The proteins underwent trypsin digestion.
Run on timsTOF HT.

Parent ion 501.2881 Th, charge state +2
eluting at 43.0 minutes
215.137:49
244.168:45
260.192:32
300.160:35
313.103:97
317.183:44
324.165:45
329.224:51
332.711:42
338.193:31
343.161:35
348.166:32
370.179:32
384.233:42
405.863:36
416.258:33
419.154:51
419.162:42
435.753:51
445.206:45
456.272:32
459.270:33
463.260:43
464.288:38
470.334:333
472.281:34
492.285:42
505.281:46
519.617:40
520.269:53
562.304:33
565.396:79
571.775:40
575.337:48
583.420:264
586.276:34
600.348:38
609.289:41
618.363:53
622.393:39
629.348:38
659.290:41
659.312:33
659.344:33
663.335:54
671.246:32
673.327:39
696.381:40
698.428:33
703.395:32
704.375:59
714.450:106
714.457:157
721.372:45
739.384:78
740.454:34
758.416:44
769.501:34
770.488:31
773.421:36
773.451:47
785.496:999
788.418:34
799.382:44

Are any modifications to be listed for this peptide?
No reportable modification.

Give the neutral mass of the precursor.
The value is 1000.562 Da, the product of (m/z − 1.00728) and 2.

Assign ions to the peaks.
470.334 y4, 583.420 y5 +L, 714.457 y6 +M, 785.496 y7 +A, 419.162 b4, 492.285 precursor-H2O(2+)

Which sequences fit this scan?
SEAMLPILK (very high)

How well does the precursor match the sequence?
Calculated m/z: 501.2886; error: -1.1 ppm.

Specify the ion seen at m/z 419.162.
The ion at m/z 419.162 is b4, corresponding to the first 4 residues (SEAM), charge 1+.

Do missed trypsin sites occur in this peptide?
Missed sites: 0.

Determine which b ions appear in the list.
b4.